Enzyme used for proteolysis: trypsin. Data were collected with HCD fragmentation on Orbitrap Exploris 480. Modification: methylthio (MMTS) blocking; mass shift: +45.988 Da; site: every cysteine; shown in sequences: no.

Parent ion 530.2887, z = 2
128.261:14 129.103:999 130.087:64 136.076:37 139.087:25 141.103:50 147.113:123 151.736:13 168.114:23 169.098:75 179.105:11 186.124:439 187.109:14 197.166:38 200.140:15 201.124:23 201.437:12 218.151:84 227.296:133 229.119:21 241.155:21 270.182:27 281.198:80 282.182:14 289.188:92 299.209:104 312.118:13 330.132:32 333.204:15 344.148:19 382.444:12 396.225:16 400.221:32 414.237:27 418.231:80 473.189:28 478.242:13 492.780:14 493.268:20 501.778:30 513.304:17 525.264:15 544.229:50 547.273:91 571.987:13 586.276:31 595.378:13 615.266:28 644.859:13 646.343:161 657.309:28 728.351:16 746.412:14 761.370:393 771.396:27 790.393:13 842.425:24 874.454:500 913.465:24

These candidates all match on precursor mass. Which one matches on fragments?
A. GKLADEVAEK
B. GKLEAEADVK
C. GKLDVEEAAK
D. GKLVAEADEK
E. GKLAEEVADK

GKLDVEEAAK, labeled C. Match counts for b and y ions: 7 for A, 7 for B, 16 for C, 7 for D and 7 for E.

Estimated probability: 0.99
What each peak is: 129.103 y1-18, 874.454 y8, 186.124 b2, 761.370 y7, 646.343 y6, 147.113 y1, 299.209 b3, 289.188 y3, 547.273 y5, 218.151 y2, 281.198 b3-18, 418.231 y4, 169.098 b2-17, 130.087 y1-17, 330.132 internal EEA, 400.221 y4-18, 501.778 y9(2+), 473.189 internal DVEE, 771.396 b7, 414.237 b4, 913.465 b9, 842.425 b8, 168.114 b2-18, 201.124 y2-17, 229.119 internal LD, 493.268 y9-17(2+), 344.148 internal DVE, 513.304 b5, 396.225 b4-18, 200.140 y2-18, 282.182 b3-17, 312.118 internal EEA-18